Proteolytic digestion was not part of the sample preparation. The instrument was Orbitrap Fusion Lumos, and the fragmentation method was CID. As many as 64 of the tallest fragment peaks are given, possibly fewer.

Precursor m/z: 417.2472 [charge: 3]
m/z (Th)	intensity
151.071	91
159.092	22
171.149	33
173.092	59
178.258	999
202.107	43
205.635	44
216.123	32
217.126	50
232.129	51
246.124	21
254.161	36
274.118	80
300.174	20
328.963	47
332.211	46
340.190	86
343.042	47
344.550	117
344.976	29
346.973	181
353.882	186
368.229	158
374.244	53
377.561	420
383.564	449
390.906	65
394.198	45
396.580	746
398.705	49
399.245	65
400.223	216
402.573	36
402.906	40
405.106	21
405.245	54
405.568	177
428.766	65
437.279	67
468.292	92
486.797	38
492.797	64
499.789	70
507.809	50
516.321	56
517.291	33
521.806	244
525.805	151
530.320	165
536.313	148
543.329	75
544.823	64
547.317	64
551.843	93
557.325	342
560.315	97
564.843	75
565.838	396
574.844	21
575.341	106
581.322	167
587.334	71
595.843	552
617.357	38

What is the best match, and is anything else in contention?
1) RPRPRPLWAT | 0.99

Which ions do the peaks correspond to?
547.317: y9++
254.161: b2 +RP
205.635: b3++ +R
332.211: b5++ +PR
437.279: b7++ +PL
530.320: b8++ +W
565.838: b9++ +A
173.092: y2-H2O
428.766: b7-NH3++
521.806: b8-NH3++
557.325: b9-NH3++
159.092: imm. W

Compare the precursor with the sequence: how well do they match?
We calculate m/z 417.2474, so the error is -0.5 ppm.